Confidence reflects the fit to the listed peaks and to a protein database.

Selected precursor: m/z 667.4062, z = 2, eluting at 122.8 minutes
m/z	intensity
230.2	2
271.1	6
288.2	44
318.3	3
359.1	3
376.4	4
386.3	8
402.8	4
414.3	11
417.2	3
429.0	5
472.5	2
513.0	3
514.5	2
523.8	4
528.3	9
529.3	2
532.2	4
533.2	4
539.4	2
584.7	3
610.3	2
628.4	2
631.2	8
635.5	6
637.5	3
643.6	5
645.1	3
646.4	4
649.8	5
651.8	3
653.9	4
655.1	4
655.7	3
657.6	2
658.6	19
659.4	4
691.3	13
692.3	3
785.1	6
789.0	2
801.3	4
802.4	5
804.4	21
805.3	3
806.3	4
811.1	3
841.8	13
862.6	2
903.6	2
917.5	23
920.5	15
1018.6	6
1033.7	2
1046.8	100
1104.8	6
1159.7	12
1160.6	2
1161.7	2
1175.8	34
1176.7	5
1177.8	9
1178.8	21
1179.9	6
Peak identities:
* 288.2 = y2 +IR
* 359.1 = y3 +A
* 1033.7 = y9
* 1046.8 = b8
* 1159.7 = b9 +I
* 271.1 = y2-NH3
* 917.5 = y8-NH3
* 658.6 = parent-H2O 2+
* 1160.6 = b9 13C
Leading candidate: [+229.1629]-AVEYLLGAIR (leaning, 70%) or [+229.1629]-LADC[+57.0215]LK[+229.1629]R (doubtful, 15%) or something else (doubtful, 15%)
Precursor neutral mass: 1332.798 Da

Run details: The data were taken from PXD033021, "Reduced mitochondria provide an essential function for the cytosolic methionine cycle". The sample is from Paratrimastix pyriformis. Conditions of this sample: material: cells; tmt channels: differential centrifugation subcellular fractions (LOPIT). The protein sample was treated with trypsin for digestion. Instrument: Orbitrap Fusion, CID. Fragment m/z values are accurate only to about 0.5.